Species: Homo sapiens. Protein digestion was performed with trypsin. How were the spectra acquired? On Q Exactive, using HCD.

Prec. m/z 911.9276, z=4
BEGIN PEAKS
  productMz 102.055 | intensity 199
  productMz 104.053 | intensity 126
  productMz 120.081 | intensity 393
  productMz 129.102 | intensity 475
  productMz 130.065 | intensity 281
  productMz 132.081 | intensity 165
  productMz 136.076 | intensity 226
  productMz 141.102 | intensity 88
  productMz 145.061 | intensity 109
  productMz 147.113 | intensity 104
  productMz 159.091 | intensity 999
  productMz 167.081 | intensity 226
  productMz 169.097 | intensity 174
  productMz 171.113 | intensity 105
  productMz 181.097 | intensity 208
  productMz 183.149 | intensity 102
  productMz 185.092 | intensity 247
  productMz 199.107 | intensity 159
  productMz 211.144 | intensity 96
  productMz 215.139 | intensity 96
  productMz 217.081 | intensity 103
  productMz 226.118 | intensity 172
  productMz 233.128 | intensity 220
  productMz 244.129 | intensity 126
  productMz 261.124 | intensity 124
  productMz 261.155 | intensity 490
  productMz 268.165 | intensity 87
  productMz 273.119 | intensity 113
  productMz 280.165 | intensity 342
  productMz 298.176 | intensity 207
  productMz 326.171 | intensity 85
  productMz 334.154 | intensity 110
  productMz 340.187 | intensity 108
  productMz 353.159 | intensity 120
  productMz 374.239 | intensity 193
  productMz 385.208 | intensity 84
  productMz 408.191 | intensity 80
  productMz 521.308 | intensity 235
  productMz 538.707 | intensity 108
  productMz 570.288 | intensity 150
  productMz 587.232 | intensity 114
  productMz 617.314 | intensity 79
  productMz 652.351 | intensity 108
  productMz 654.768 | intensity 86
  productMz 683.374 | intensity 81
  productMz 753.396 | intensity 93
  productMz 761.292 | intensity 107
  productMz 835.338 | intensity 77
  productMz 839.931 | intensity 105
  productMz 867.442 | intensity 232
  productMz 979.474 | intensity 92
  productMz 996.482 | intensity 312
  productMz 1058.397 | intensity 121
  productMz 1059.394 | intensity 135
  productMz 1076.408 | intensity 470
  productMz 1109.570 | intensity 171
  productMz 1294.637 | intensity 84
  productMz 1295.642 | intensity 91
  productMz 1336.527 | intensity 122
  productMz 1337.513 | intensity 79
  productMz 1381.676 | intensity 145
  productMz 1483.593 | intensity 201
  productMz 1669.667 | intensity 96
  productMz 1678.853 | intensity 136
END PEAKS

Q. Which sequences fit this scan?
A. MEESHFNSNPYFWPSIPTVSGQIENTMFINK
P(correct): 99%

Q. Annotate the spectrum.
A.
mz,ion
147.113,y1
261.155,y2
374.239,y3
521.308,y4
652.351,y5
753.396,y6
867.442,y7
996.482,y8
1109.570,y9
1294.637,y11
1381.676,y12
1678.853,y15
839.931,y15^2
761.292,b6
1076.408,b9
538.707,b9^2
587.232,b10^2
1336.527,b11
1483.593,b12
1669.667,b13
835.338,b13^2
129.102,y1-H2O
244.129,y2-NH3
1058.397,b9-H2O
1059.394,b9-NH3
145.061,internal SG
167.081,internal PS-H2O
171.113,internal PT-CO
181.097,internal PT-H2O
183.149,internal IP-CO
185.092,internal PS
199.107,internal PT
211.144,internal IP
217.081,internal ES
233.128,internal PY-CO
261.124,internal PY
273.119,internal SGQ
280.165,internal PSI-H2O
298.176,internal PSI
334.154,internal FW
385.208,internal PTVS
408.191,internal PYF
570.288,internal PTVSGQ
102.055,E immonium
104.053,M immonium
120.081,F immonium
136.076,Y immonium
159.091,W immonium
1295.642,y11 isotope

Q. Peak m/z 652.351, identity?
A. You are looking at y5 at m/z 652.351, which corresponds to the last 5 residues (MFINK), charge 1+.

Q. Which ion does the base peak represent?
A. The signal at m/z 159.091 is annotated W immonium: the immonium ion of tryptophan.

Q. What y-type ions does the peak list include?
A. y1, y2, y3, y4, y5, y6, y7, y8, y9, y11, y12 and y15.